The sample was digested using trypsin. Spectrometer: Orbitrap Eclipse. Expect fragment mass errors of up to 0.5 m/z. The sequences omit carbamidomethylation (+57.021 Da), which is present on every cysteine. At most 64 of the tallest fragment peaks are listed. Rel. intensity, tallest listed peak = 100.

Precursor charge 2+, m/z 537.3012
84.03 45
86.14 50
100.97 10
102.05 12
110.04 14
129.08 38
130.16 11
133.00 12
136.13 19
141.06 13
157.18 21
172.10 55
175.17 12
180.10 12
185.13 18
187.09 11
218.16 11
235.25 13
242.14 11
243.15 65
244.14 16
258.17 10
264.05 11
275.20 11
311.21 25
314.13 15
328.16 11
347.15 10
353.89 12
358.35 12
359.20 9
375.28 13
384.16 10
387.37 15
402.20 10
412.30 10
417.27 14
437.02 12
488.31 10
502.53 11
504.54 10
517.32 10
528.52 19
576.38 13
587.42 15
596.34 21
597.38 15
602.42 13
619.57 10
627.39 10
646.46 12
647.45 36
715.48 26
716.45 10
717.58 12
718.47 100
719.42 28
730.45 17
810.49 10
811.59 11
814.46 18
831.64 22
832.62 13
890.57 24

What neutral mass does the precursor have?
A neutral mass of 1072.588 Da follows from (m/z − 1.00728) × 2.

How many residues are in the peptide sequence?
Length: 12 residues.

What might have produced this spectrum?
GNAIAASTAVAK
Confidence in the match: 99%

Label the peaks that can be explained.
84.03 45 n/a
86.14 50 immonium L/I
100.97 10 n/a
102.05 12 n/a
110.04 14 n/a
129.08 38 y1-H2O
130.16 11 n/a
133.00 12 n/a
136.13 19 n/a
141.06 13 n/a
157.18 21 n/a
172.10 55 b2
175.17 12 n/a
180.10 12 n/a
185.13 18 n/a
187.09 11 n/a
218.16 11 y2
235.25 13 n/a
242.14 11 n/a
243.15 65 b3
244.14 16 n/a
258.17 10 n/a
264.05 11 n/a
275.20 11 n/a
311.21 25 n/a
314.13 15 n/a
328.16 11 a4
347.15 10 n/a
353.89 12 n/a
358.35 12 n/a
359.20 9 n/a
375.28 13 n/a
384.16 10 n/a
387.37 15 n/a
402.20 10 n/a
412.30 10 n/a
417.27 14 n/a
437.02 12 n/a
488.31 10 n/a
502.53 11 n/a
504.54 10 n/a
517.32 10 n/a
528.52 19 prec-H2O(2+)
576.38 13 y6
587.42 15 n/a
596.34 21 n/a
597.38 15 n/a
602.42 13 n/a
619.57 10 n/a
627.39 10 n/a
646.46 12 n/a
647.45 36 y7
715.48 26 n/a
716.45 10 n/a
717.58 12 n/a
718.47 100 y8
719.42 28 y8 M+1
730.45 17 n/a
810.49 10 n/a
811.59 11 n/a
814.46 18 n/a
831.64 22 y9
832.62 13 y9 M+1
890.57 24 n/a

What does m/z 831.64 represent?
The ion y9 gives the peak at m/z 831.64; it corresponds to the last 9 residues (IAASTAVAK), charge 1+.

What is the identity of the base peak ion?
m/z 718.47 is identified as y8, representing the last 8 residues (AASTAVAK), charge 1+.

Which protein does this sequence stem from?
Iron only hydrogenase large subunit, c-terminal domain-containing protein (TGME49_242580, S8F3Q7), residues 155 to 166.

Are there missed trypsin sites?
Zero missed sites.